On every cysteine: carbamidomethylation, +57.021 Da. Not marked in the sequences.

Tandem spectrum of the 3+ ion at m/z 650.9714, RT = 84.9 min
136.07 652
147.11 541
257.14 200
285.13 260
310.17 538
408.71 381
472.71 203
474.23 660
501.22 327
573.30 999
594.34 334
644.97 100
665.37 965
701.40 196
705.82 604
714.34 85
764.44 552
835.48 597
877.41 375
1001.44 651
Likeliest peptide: SRTEVKDEEYQEFYK 99%
Chemical formula: C86H127N21O31
Calculated monoisotopic mass: 1949.9007 Da
Precursor mass error: -4.3 ppm
From protein: Chaperone protein HtpG (htpG, Q88FB9)
Observed mass: 1949.892 Da
Residues the ladder does not order: S1-E4, Q11-F13
Matched peaks: 147.11: y1, 310.17: y2, 714.34: y5, 877.41: y6, 474.23: b4, 573.30: b5, 701.40: b6, 408.71: b7++, 285.13: y4-NH3++, 644.97: precursor-H2O+++, 136.07: imm(Y)

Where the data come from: In terms of species, the sample is from Pseudomonas putida KT2440. Sample details: strain: PaW85 (KT2440 isogenic); material: whole cells; genotype: wild type; medium: M9 glucose + casamino acids; time: mid-log phase. Proteins were proteolysed with trypsin. The mass spectrometer was LTQ Orbitrap XL.